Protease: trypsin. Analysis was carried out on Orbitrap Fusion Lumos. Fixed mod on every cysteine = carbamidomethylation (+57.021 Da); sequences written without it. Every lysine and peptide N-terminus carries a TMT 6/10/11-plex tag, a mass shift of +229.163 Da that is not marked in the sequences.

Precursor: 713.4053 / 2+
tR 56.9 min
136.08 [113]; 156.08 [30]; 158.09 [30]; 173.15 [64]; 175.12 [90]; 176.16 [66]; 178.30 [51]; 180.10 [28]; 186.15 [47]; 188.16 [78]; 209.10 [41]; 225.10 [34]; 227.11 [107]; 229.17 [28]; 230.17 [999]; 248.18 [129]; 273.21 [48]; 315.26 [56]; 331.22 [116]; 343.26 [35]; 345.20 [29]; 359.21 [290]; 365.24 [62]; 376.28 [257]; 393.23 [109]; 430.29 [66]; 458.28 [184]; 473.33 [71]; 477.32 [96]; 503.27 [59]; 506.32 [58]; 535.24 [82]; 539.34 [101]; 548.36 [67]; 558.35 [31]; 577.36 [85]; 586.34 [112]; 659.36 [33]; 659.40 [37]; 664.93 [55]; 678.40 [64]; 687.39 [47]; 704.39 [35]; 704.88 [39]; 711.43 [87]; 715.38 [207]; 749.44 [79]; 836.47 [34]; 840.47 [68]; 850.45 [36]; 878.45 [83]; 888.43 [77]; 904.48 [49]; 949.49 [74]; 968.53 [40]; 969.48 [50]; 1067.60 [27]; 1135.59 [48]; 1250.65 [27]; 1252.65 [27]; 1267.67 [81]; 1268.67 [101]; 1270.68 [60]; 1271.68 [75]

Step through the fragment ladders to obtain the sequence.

At charge 2+, a precursor m/z of 713.4053 gives a neutral mass of 1424.796 Da.

y ions read from the C-terminal end; the starting point is water plus a proton (19.018):
y1 376.28: +357.26 = K(+229.16)
y2 477.32: +101.04 = T
y3 548.36: +71.04 = A
y4 711.43: +163.07 = Y
y5 840.47: +129.04 = E
y6 968.53: +128.06 = Q
y7 1067.60: +99.07 = V
From the last y ion to the whole peptide (MH+): 358.20 = E with the terminal +229.16

Reading from the N-terminal end, the b series starts at a proton (1.007):
b1 359.21: +358.20 = E with the terminal +229.16
b2 458.28: +99.07 = V
b3 586.34: +128.06 = Q
b4 715.38: +129.04 = E
b5 878.45: +163.07 = Y
b6 949.49: +71.04 = A
From the end of the b ladder to the whole peptide (MH+, less water): 458.30 = tentatively K(+229.16) + T, order unknown

The spectrum is assigned to EVQEYATK, calculated mass 1424.792 Da.

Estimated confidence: 99%
Assigned peaks: {"cleaved tag": 230.17, "b1": 359.21, "y1": 376.28, "b4": 715.38, "b2": 458.28, "a1": 331.22, "immonium Y": 136.08, "b3": 586.34, "y2": 477.32, "y4": 711.43, "b5": 878.45, "b6": 949.49, "y5": 840.47, "y3": 548.36, "a2": 430.29, "a4": 687.39, "y6": 968.53, "a5": 850.45, "parent-H2O^2+": 704.39, "a3": 558.35, "y7": 1067.60}